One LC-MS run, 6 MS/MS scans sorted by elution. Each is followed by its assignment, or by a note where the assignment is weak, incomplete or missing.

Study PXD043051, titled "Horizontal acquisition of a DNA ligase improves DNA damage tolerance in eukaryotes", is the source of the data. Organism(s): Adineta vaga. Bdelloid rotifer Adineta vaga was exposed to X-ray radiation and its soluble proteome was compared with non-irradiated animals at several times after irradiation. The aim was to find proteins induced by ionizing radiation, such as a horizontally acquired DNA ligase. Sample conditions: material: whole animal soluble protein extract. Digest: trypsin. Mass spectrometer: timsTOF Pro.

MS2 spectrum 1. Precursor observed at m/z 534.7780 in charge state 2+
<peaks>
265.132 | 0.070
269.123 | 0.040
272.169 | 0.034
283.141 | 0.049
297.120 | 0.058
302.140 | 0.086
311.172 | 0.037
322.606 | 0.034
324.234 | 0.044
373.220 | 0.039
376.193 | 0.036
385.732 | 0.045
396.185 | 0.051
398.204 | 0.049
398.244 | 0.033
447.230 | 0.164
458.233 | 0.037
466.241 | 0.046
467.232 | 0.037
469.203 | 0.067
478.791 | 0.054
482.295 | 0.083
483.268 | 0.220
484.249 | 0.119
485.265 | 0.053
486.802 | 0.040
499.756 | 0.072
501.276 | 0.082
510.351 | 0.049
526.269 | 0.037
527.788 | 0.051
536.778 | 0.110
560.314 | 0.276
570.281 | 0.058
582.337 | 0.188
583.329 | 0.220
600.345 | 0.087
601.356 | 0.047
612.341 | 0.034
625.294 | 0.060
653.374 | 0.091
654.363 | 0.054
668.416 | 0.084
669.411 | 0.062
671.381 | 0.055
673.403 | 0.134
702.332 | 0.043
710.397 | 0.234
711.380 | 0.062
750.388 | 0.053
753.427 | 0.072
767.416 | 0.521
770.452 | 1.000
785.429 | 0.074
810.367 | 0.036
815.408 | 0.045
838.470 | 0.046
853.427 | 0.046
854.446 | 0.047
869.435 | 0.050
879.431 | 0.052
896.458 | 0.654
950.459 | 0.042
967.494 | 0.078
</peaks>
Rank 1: TAEGGAVQT[Dehydrated]PR [80%]
Ions assigned:
<peaks>
265.132 | 0.070 (none)
269.123 | 0.040 (none)
272.169 | 0.034 (y2)
283.141 | 0.049 (none)
297.120 | 0.058 (none)
302.140 | 0.086 (b3)
311.172 | 0.037 (int(VQT[Dehydrated]))
322.606 | 0.034 (none)
324.234 | 0.044 (none)
373.220 | 0.039 (none)
376.193 | 0.036 (none)
385.732 | 0.045 (none)
396.185 | 0.051 (none)
398.204 | 0.049 (none)
398.244 | 0.033 (none)
447.230 | 0.164 (none)
458.233 | 0.037 (none)
466.241 | 0.046 (y4-NH3)
467.232 | 0.037 (none)
469.203 | 0.067 (b6-H2O)
478.791 | 0.054 (none)
482.295 | 0.083 (none)
483.268 | 0.220 (y4)
484.249 | 0.119 (y10++)
485.265 | 0.053 (none)
486.802 | 0.040 (none)
499.756 | 0.072 (none)
501.276 | 0.082 (none)
510.351 | 0.049 (none)
526.269 | 0.037 (p-NH3++)
527.788 | 0.051 (none)
536.778 | 0.110 (none)
560.314 | 0.276 (none)
570.281 | 0.058 (none)
582.337 | 0.188 (y5)
583.329 | 0.220 (none)
600.345 | 0.087 (none)
601.356 | 0.047 (none)
612.341 | 0.034 (none)
625.294 | 0.060 (none)
653.374 | 0.091 (y6)
654.363 | 0.054 (none)
668.416 | 0.084 (none)
669.411 | 0.062 (none)
671.381 | 0.055 (none)
673.403 | 0.134 (none)
702.332 | 0.043 (none)
710.397 | 0.234 (y7)
711.380 | 0.062 (none)
750.388 | 0.053 (y8-NH3)
753.427 | 0.072 (none)
767.416 | 0.521 (y8)
770.452 | 1.000 (none)
785.429 | 0.074 (none)
810.367 | 0.036 (none)
815.408 | 0.045 (none)
838.470 | 0.046 (none)
853.427 | 0.046 (none)
854.446 | 0.047 (none)
869.435 | 0.050 (none)
879.431 | 0.052 (y9-NH3)
896.458 | 0.654 (y9)
950.459 | 0.042 (y10-NH3)
967.494 | 0.078 (y10)
</peaks>

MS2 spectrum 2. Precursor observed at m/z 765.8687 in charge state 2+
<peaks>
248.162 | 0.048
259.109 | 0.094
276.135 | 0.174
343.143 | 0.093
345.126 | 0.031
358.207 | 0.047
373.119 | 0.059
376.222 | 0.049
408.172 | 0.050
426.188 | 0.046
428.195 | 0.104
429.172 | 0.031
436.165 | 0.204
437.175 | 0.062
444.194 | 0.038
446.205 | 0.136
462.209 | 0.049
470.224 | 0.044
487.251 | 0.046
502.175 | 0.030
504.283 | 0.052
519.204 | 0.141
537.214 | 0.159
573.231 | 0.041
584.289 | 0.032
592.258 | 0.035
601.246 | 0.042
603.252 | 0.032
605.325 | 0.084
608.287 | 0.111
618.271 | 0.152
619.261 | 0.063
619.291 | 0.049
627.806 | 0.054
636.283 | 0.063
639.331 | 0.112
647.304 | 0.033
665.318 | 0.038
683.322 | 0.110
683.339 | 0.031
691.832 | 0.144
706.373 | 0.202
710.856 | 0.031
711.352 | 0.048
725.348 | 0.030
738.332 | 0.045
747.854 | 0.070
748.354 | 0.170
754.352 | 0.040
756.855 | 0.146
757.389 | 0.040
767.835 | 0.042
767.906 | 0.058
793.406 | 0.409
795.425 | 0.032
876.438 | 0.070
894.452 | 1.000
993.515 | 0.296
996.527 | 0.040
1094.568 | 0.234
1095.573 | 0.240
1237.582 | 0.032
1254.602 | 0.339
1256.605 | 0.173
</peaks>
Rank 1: FQC[Carbamidomethyl]TVTSTTQQTK as its M+1 isotope [99%]
Ions assigned:
<peaks>
248.162 | 0.048 (y2)
259.109 | 0.094 (b2-NH3)
276.135 | 0.174 (b2)
343.143 | 0.093 (none)
345.126 | 0.031 (none)
358.207 | 0.047 (y3-H2O)
373.119 | 0.059 (none)
376.222 | 0.049 (y3)
408.172 | 0.050 (a3)
426.188 | 0.046 (none)
428.195 | 0.104 (none)
429.172 | 0.031 (none)
436.165 | 0.204 (b3)
437.175 | 0.062 (none)
444.194 | 0.038 (none)
446.205 | 0.136 (none)
462.209 | 0.049 (none)
470.224 | 0.044 (none)
487.251 | 0.046 (y4-NH3)
502.175 | 0.030 (none)
504.283 | 0.052 (y4)
519.204 | 0.141 (b4-H2O)
537.214 | 0.159 (b4)
573.231 | 0.041 (none)
584.289 | 0.032 (none)
592.258 | 0.035 (none)
601.246 | 0.042 (none)
603.252 | 0.032 (none)
605.325 | 0.084 (y5)
608.287 | 0.111 (a5)
618.271 | 0.152 (b5-H2O)
619.261 | 0.063 (b5-NH3)
619.291 | 0.049 (y11-NH3++)
627.806 | 0.054 (y11++)
636.283 | 0.063 (b5)
639.331 | 0.112 (none)
647.304 | 0.033 (none)
665.318 | 0.038 (none)
683.322 | 0.110 (y12-NH3++)
683.339 | 0.031 (none)
691.832 | 0.144 (y12++)
706.373 | 0.202 (y6)
710.856 | 0.031 (none)
711.352 | 0.048 (none)
725.348 | 0.030 (none)
738.332 | 0.045 (none)
747.854 | 0.070 (none)
748.354 | 0.170 (none)
754.352 | 0.040 (none)
756.855 | 0.146 (p-NH3++)
757.389 | 0.040 (none)
767.835 | 0.042 (none)
767.906 | 0.058 (none)
793.406 | 0.409 (y7)
795.425 | 0.032 (none)
876.438 | 0.070 (y8-H2O)
894.452 | 1.000 (y8)
993.515 | 0.296 (y9)
996.527 | 0.040 (none)
1094.568 | 0.234 (y10)
1095.573 | 0.240 (y10 isotope)
1237.582 | 0.032 (y11-NH3)
1254.602 | 0.339 (y11)
1256.605 | 0.173 (none)
</peaks>

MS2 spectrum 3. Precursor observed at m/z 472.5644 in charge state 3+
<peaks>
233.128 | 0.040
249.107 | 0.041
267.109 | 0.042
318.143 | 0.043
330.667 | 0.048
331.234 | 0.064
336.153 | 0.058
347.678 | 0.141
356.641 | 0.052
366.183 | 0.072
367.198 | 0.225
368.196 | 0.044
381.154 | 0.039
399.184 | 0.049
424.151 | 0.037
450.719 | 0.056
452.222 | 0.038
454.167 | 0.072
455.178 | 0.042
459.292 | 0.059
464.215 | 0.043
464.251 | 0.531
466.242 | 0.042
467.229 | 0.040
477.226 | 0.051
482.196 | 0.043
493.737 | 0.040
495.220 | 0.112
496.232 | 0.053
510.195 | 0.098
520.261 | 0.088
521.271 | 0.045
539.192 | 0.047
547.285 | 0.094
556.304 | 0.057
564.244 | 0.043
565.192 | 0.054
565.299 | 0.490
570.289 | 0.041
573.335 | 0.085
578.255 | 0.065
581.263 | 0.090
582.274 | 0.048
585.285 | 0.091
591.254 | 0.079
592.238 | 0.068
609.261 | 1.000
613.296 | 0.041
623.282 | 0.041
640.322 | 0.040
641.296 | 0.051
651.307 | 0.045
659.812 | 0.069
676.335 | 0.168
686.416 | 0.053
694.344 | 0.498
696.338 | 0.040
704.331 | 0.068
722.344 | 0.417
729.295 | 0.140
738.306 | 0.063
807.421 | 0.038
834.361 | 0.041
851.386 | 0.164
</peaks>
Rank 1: VEHENIETPYGK [99%]
Ions assigned:
<peaks>
233.128 | 0.040 (none)
249.107 | 0.041 (none)
267.109 | 0.042 (int(EH))
318.143 | 0.043 (int(PYG))
330.667 | 0.048 (none)
331.234 | 0.064 (none)
336.153 | 0.058 (none)
347.678 | 0.141 (y6++)
356.641 | 0.052 (none)
366.183 | 0.072 (b3)
367.198 | 0.225 (y3)
368.196 | 0.044 (none)
381.154 | 0.039 (int(HEN))
399.184 | 0.049 (none)
424.151 | 0.037 (none)
450.719 | 0.056 (none)
452.222 | 0.038 (none)
454.167 | 0.072 (none)
455.178 | 0.042 (none)
459.292 | 0.059 (none)
464.215 | 0.043 (none)
464.251 | 0.531 (y4)
466.242 | 0.042 (none)
467.229 | 0.040 (a4)
477.226 | 0.051 (none)
482.196 | 0.043 (none)
493.737 | 0.040 (none)
495.220 | 0.112 (b4)
496.232 | 0.053 (none)
510.195 | 0.098 (int(EHEN))
520.261 | 0.088 (none)
521.271 | 0.045 (none)
539.192 | 0.047 (none)
547.285 | 0.094 (y5-H2O)
556.304 | 0.057 (none)
564.244 | 0.043 (none)
565.192 | 0.054 (none)
565.299 | 0.490 (y5)
570.289 | 0.041 (none)
573.335 | 0.085 (none)
578.255 | 0.065 (none)
581.263 | 0.090 (none)
582.274 | 0.048 (none)
585.285 | 0.091 (y10-H2O++)
591.254 | 0.079 (b5-H2O)
592.238 | 0.068 (b5-NH3)
609.261 | 1.000 (b5)
613.296 | 0.041 (none)
623.282 | 0.041 (none)
640.322 | 0.040 (none)
641.296 | 0.051 (none)
651.307 | 0.045 (none)
659.812 | 0.069 (none)
676.335 | 0.168 (y6-H2O)
686.416 | 0.053 (none)
694.344 | 0.498 (y6)
696.338 | 0.040 (none)
704.331 | 0.068 (b6-H2O)
722.344 | 0.417 (b6)
729.295 | 0.140 (none)
738.306 | 0.063 (none)
807.421 | 0.038 (y7)
834.361 | 0.041 (b7-NH3)
851.386 | 0.164 (b7)
</peaks>

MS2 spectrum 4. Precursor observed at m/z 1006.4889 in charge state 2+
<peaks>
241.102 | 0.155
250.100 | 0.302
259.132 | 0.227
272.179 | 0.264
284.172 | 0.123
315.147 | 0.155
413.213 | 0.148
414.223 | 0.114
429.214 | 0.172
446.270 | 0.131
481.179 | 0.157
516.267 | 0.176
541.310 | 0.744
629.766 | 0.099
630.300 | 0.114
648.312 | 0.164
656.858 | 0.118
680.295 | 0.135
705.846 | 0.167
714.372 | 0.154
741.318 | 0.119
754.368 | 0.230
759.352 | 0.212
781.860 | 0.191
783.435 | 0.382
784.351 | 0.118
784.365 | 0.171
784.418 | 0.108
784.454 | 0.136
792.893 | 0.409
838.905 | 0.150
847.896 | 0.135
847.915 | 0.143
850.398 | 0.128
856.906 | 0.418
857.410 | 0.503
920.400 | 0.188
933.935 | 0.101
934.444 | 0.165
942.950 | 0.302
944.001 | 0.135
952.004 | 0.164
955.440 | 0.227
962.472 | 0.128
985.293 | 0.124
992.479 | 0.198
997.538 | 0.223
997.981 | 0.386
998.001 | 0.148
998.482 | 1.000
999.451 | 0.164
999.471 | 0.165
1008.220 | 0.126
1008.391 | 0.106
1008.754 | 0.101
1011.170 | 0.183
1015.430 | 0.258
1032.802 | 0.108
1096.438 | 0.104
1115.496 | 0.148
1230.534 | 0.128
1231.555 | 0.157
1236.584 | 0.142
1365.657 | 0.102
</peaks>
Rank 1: no reliable match

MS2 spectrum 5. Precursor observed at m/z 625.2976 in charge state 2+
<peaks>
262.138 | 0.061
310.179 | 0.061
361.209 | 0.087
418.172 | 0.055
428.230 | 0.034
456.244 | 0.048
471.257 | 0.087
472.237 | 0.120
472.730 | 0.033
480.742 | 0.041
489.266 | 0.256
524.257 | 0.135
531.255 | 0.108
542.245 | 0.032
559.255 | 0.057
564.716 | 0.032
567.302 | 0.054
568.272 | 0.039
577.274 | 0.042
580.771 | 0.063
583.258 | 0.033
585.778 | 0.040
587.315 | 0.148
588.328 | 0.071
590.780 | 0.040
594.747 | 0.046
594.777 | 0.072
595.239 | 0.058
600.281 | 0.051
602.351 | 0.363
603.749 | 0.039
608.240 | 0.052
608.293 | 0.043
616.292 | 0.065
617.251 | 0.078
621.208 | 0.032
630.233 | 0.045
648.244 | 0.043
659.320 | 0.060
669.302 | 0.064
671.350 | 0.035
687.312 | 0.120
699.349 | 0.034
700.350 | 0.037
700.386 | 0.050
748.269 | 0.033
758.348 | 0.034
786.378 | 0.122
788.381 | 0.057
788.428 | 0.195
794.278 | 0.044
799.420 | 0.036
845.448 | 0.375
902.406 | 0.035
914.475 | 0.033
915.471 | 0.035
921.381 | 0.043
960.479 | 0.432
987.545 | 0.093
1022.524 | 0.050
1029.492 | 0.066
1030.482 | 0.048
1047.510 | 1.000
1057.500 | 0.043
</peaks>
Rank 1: AMSS[Formyl]GWLQVDK [90%]
Ions assigned:
<peaks>
262.138 | 0.061 (y2)
310.179 | 0.061 (none)
361.209 | 0.087 (y3)
418.172 | 0.055 (none)
428.230 | 0.034 (int(WLQ))
456.244 | 0.048 (int(LQVD))
471.257 | 0.087 (y4-H2O)
472.237 | 0.120 (y4-NH3)
472.730 | 0.033 (none)
480.742 | 0.041 (y8++)
489.266 | 0.256 (y4)
524.257 | 0.135 (y9++)
531.255 | 0.108 (none)
542.245 | 0.032 (none)
559.255 | 0.057 (none)
564.716 | 0.032 (none)
567.302 | 0.054 (none)
568.272 | 0.039 (none)
577.274 | 0.042 (none)
580.771 | 0.063 (y10-H2O++)
583.258 | 0.033 (none)
585.778 | 0.040 (none)
587.315 | 0.148 (none)
588.328 | 0.071 (none)
590.780 | 0.040 (none)
594.747 | 0.046 (none)
594.777 | 0.072 (none)
595.239 | 0.058 (none)
600.281 | 0.051 (none)
602.351 | 0.363 (y5)
603.749 | 0.039 (none)
608.240 | 0.052 (none)
608.293 | 0.043 (none)
616.292 | 0.065 (p-H2O++)
617.251 | 0.078 (none)
621.208 | 0.032 (none)
630.233 | 0.045 (b6-H2O)
648.244 | 0.043 (b6)
659.320 | 0.060 (none)
669.302 | 0.064 (none)
671.350 | 0.035 (none)
687.312 | 0.120 (none)
699.349 | 0.034 (none)
700.350 | 0.037 (none)
700.386 | 0.050 (none)
748.269 | 0.033 (none)
758.348 | 0.034 (none)
786.378 | 0.122 (none)
788.381 | 0.057 (none)
788.428 | 0.195 (y6)
794.278 | 0.044 (none)
799.420 | 0.036 (none)
845.448 | 0.375 (y7)
902.406 | 0.035 (none)
914.475 | 0.033 (none)
915.471 | 0.035 (none)
921.381 | 0.043 (none)
960.479 | 0.432 (y8)
987.545 | 0.093 (none)
1022.524 | 0.050 (none)
1029.492 | 0.066 (y9-H2O)
1030.482 | 0.048 (y9-NH3)
1047.510 | 1.000 (y9)
1057.500 | 0.043 (none)
</peaks>

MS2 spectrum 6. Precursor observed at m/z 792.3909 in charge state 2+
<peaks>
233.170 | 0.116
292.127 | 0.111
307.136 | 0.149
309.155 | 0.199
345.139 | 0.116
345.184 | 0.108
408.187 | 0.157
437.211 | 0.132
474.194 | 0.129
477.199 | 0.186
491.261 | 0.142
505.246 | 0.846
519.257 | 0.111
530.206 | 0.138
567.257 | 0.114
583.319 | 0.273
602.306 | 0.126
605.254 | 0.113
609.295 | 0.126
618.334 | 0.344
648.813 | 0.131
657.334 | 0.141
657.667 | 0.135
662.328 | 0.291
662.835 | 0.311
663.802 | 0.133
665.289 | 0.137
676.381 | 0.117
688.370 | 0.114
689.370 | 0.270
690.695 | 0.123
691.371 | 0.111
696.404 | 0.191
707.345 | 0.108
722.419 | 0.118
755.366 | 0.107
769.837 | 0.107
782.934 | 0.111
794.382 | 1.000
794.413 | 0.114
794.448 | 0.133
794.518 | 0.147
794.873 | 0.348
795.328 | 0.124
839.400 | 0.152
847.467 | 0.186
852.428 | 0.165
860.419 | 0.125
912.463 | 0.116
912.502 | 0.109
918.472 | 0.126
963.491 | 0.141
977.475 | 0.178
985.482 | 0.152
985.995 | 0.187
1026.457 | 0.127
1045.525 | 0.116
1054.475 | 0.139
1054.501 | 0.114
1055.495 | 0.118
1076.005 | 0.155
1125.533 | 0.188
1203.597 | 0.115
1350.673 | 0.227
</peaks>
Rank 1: GVTSLASDYALPTC[Carbamidomethyl]K as its M+1 isotope [99%]
Ions assigned:
<peaks>
233.170 | 0.116 (none)
292.127 | 0.111 (none)
307.136 | 0.149 (none)
309.155 | 0.199 (none)
345.139 | 0.116 (none)
345.184 | 0.108 (b4)
408.187 | 0.157 (y3)
437.211 | 0.132 (none)
474.194 | 0.129 (none)
477.199 | 0.186 (none)
491.261 | 0.142 (none)
505.246 | 0.846 (y4)
519.257 | 0.111 (none)
530.206 | 0.138 (none)
567.257 | 0.114 (none)
583.319 | 0.273 (none)
602.306 | 0.126 (none)
605.254 | 0.113 (none)
609.295 | 0.126 (none)
618.334 | 0.344 (y5)
648.813 | 0.131 (none)
657.334 | 0.141 (none)
657.667 | 0.135 (none)
662.328 | 0.291 (none)
662.835 | 0.311 (none)
663.802 | 0.133 (none)
665.289 | 0.137 (none)
676.381 | 0.117 (none)
688.370 | 0.114 (none)
689.370 | 0.270 (y6)
690.695 | 0.123 (none)
691.371 | 0.111 (none)
696.404 | 0.191 (none)
707.345 | 0.108 (none)
722.419 | 0.118 (none)
755.366 | 0.107 (none)
769.837 | 0.107 (none)
782.934 | 0.111 (none)
794.382 | 1.000 (none)
794.413 | 0.114 (none)
794.448 | 0.133 (none)
794.518 | 0.147 (none)
794.873 | 0.348 (none)
795.328 | 0.124 (none)
839.400 | 0.152 (none)
847.467 | 0.186 (none)
852.428 | 0.165 (y7)
860.419 | 0.125 (none)
912.463 | 0.116 (none)
912.502 | 0.109 (none)
918.472 | 0.126 (none)
963.491 | 0.141 (none)
977.475 | 0.178 (none)
985.482 | 0.152 (none)
985.995 | 0.187 (none)
1026.457 | 0.127 (none)
1045.525 | 0.116 (none)
1054.475 | 0.139 (y9)
1054.501 | 0.114 (none)
1055.495 | 0.118 (none)
1076.005 | 0.155 (none)
1125.533 | 0.188 (y10)
1203.597 | 0.115 (none)
1350.673 | 0.227 (none)
</peaks>